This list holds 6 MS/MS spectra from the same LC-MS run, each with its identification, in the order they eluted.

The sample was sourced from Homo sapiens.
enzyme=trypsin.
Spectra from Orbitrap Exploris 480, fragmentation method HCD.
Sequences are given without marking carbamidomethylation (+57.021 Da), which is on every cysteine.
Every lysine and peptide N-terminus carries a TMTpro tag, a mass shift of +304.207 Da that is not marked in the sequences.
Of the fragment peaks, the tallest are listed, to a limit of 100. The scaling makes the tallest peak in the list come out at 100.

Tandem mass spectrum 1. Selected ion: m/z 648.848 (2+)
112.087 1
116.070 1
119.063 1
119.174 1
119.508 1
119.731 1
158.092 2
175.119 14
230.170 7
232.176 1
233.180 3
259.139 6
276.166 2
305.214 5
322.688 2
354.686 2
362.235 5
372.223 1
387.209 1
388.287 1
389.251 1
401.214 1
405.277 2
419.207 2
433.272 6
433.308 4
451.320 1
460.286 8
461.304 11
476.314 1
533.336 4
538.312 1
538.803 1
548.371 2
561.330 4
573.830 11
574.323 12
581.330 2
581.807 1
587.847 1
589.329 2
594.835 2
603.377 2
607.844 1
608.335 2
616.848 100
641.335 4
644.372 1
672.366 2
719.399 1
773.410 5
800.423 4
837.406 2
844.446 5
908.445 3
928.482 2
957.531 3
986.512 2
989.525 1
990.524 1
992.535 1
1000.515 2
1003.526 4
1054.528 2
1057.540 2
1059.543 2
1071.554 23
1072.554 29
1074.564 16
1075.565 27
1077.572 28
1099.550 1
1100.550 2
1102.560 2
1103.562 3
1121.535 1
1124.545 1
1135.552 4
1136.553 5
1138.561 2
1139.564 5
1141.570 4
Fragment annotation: y1 +R (175.119) | y2 +T (276.166) | y3 +L (389.251) | y4 +A (460.286) | y5 +E (589.329) | b1 +Q (433.272) | b2 +Q (561.330) | b4 +M(+15.99)E (837.406) | b5 +A (908.445) | y1-NH3 (158.092) | y2-NH3 (259.139) | y3-NH3 (372.223) | y6-CH4SO (672.366) | y7-CH4SO (800.423) | b3-CH4SO (644.372) | b4-CH4SO (773.410) | b5-CH4SO (844.446) | b6-CH4SO (957.531) | b6-H2O (1003.526) | a1 (405.277) | a2 (533.336) | parent-CH4SO^2 (616.848) | immonium R-NH3 (112.087) | tag ion (305.214)
ID: QQM(+15.99)EALTR
How sure: highly likely
Chemical formula: C47[13C]7H94N14[15N]2O18S; Cleavages seen: 7 of 7; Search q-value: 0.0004; Protein's organism: Homo sapiens

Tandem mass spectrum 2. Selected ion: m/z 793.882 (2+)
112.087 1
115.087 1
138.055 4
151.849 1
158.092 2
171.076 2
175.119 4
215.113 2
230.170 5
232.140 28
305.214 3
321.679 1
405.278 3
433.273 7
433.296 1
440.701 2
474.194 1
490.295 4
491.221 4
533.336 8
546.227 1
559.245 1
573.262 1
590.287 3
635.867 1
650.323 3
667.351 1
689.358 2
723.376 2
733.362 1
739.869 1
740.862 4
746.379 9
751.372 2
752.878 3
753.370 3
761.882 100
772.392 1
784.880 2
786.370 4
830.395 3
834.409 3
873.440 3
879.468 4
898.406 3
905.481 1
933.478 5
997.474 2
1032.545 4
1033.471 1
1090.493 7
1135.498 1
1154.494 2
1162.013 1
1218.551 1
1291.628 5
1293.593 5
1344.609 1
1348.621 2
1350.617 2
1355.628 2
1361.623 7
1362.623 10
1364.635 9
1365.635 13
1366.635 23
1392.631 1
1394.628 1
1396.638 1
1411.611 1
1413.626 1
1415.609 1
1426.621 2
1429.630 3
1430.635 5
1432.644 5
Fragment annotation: y1 +R (175.119) | y2 +G (232.140) | y5 +GSD (491.221) | y6 +V (590.287) | y7 +V (689.358) | y11 (1154.494) | b1 +Q (433.273) | b2 +G (490.295) | b3 +C (650.323) | b4 +T (751.372) | b5 +M(+15.99) (898.406) | b6 +V (997.474) | b10 (1355.628) | y1-NH3 (158.092) | y2-NH3 (215.113) | y5-NH3 (474.194) | y6-NH3 (573.262) | y8-CH4SO (772.392) | y9-CH4SO (873.440) | y10-CH4SO (1033.471) | y11-CH4SO (1090.493) | b4-H2O (733.362) | b5-CH4SO (834.409) | b6-CH4SO (933.478) | b7-CH4SO (1032.545) | b10-CH4SO (1291.628) | b11-H2O (1394.628) | a1 (405.278) | a4 (723.376) | parent-CH4SO^2 (761.882) | parent-H2O^2 (784.880) | immonium R-NH3 (112.087) | tag ion (305.214)
ID: QGCTM(+15.99)VVGSDGR
How sure: almost certain
Chemical formula: C56[13C]7H108N18[15N]2O23S2; Cleavages seen: 9 of 11; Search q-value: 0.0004; Protein's organism: Homo sapiens

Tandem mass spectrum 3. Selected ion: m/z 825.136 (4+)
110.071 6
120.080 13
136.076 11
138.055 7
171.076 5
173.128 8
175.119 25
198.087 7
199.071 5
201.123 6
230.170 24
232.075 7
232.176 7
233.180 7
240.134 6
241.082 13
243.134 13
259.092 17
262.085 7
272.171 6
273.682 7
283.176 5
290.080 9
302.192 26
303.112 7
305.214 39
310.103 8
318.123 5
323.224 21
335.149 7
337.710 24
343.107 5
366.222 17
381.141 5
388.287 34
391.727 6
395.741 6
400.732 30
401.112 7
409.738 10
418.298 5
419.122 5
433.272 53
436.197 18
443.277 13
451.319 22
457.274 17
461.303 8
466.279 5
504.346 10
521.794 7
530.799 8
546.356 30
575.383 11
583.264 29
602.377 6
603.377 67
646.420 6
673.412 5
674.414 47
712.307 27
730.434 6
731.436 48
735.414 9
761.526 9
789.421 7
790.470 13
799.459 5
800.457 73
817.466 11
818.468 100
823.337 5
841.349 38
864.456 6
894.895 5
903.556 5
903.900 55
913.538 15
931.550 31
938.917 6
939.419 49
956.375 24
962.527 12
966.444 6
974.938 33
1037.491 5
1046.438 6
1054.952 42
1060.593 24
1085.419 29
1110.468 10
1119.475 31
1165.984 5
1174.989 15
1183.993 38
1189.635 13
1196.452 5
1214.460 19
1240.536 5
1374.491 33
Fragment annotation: y1 +R (175.119) | y2 +C (335.149) | y3 +T (436.197) | y4 +F (583.264) | y5 +E (712.307) | y6 +E (841.349) | y7 +D (956.375) | y8 +E (1085.419) | y9 +E (1214.460) | y10 +C (1374.491) | y11^2 +K (903.900) | y12^2 +A (939.419) | y13^2 +A (974.938) | y14^2 +C (1054.952) | y15^2 +E (1119.475) | y16^2 +E (1183.993) | y17^2 +I (1240.536) | b1 +Q (433.272) | b2 +L (546.356) | b3 +G (603.377) | b4 +A (674.414) | b5 +G (731.436) | b6 +S (818.468) | b7 +I (931.550) | b8 +E (1060.593) | b9 +E (1189.635) | b13^2 (962.527) | y2-NH3 (318.123) | y6-H2O (823.337) | y9-H2O (1196.452) | y11-H2O^2 (894.895) | y14-NH3^2 (1046.438) | y15-H2O^2 (1110.468) | y16-H2O^2 (1174.989) | b6-H2O (800.457) | b7-H2O (913.538) | a3 (575.383) | a4 (646.420) | a6 (790.470) | a7 (903.556) | internal SI-CO (173.128) | internal SI (201.123) | internal CA (232.075) | internal EE-H2O (241.082) | internal IE (243.134) | internal EE (259.092) | internal TC (262.085) | internal EC (290.080) | internal CAA (303.112) | internal EEC-H2O (401.112) | internal EEC (419.122) | internal AK (504.346) | internal CAAK (735.414) | immonium F (120.080) | tag ion (305.214)
ID: QLGAGSIEECAAKCEEDEEFTCR
How sure: almost certain
Chemical formula: C123[13C]14H219N33[15N]4O50S3; Cleavages seen: 22 of 22; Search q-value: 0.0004; Protein's organism: Homo sapiens

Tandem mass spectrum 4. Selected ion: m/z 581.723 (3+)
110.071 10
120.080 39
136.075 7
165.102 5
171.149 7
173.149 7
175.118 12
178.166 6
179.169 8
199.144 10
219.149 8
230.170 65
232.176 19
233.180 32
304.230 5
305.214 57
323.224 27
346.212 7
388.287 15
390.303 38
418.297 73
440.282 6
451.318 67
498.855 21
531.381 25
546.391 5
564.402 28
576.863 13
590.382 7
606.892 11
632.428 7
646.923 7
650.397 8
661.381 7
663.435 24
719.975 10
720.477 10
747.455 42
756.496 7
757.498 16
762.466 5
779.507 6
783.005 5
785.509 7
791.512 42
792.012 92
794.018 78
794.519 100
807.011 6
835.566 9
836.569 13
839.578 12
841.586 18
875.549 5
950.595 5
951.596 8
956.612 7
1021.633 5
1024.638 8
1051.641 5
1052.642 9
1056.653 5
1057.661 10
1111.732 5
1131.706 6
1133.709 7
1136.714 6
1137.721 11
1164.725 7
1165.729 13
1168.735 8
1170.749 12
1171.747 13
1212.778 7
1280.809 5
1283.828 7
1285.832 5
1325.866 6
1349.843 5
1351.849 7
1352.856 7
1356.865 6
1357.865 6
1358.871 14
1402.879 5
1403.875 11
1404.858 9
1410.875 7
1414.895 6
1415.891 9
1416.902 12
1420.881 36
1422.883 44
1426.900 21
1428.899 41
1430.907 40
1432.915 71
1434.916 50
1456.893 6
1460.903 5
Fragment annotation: y1 +K (451.318) | y2 +L (564.402) | y3^2 +K (498.855) | y4 +D (1111.732) | y5 +T (1212.778) | y5^2 (606.892) | y6 +L (1325.866) | y6^2 (663.435) | b1 +I (418.297) | b2 +L (531.381) | b3 +T (632.428) | b4 +D (747.455) | b5^2 +K (590.382) | b6^2 +L (646.923) | y2-H2O (546.391) | a1 (390.303) | internal LTDK (762.466) | tag ion (305.214)
ID: ILTDKLK
How sure: almost certain
Chemical formula: C62[13C]21H146N12[15N]6O20; Cleavages seen: 6 of 6; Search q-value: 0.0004; Protein's organism: Homo sapiens

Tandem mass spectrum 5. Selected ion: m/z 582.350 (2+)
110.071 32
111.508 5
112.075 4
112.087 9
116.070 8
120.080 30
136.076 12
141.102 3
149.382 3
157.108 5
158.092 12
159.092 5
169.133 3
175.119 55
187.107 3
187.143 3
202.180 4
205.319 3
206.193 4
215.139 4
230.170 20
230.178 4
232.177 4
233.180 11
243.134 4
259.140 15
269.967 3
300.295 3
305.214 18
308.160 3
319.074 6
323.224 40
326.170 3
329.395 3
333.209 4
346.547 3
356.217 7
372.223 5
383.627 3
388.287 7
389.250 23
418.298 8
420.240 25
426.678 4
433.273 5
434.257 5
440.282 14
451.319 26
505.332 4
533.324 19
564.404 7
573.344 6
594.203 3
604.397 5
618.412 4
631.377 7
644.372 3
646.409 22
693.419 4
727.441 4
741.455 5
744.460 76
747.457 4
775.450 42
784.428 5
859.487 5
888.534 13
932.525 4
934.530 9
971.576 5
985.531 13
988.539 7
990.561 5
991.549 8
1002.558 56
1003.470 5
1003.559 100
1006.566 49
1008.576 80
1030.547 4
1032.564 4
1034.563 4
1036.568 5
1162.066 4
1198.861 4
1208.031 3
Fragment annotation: y1 +R (175.119) | y3 +LT (389.250) | y5 +LE (631.377) | y6 +L (744.460) | b1 +D (420.240) | b2 +L (533.324) | b3 +L (646.409) | b4 +E (775.450) | b5 +L (888.534) | y1-H2O (157.108) | y1-NH3 (158.092) | y2-NH3 (259.140) | y3-NH3 (372.223) | b6-H2O (971.576) | a2 (505.332) | a3 (618.412) | a4 (747.457) | parent-H2O^2 (573.344) | internal LLE (356.217) | immonium R-NH3 (112.087) | tag ion (305.214)
ID: DLLELTR
How sure: highly likely
Chemical formula: C45[13C]7H91N11[15N]2O16; Cleavages seen: 6 of 6; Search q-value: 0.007; Protein's organism: Homo sapiens

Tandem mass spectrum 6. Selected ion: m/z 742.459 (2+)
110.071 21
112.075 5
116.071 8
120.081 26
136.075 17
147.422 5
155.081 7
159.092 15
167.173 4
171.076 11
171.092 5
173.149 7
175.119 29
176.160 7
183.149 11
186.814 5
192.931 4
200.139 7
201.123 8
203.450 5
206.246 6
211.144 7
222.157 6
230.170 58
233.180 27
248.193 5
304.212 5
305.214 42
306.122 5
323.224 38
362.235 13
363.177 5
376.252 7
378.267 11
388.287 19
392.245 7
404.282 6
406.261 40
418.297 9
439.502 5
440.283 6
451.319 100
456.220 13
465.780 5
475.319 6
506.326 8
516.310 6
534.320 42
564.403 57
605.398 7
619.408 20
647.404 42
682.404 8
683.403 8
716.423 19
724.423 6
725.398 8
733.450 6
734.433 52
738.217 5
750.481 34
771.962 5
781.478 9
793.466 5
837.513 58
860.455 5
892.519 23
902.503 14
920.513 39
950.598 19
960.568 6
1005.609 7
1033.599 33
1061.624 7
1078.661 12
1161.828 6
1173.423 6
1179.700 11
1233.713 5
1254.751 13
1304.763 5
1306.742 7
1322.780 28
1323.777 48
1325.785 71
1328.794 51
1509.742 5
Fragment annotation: y1 +K (451.319) | y2 +L (564.403) | y3 +W (750.481) | y4 +S (837.513) | y5 +L (950.598) | y6 +Q (1078.661) | b1 +T (406.261) | b2 +Q (534.320) | b3 +L (647.404) | b4 +S (734.433) | b5 +W (920.513) | b6 +L (1033.599) | y6-NH3 (1061.624) | b2-H2O (516.310) | b4-H2O (716.423) | b5-H2O (902.503) | a1 (378.267) | a2 (506.326) | a3 (619.408) | a5 (892.519) | a6 (1005.609) | parent-H2O^2 (733.450) | internal LS (201.123) | immonium W (159.092) | tag ion (305.214)
ID: TQLSWLK
How sure: almost certain
Chemical formula: C57[13C]14H116N12[15N]4O17; Cleavages seen: 6 of 6; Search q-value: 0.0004; Protein's organism: Homo sapiens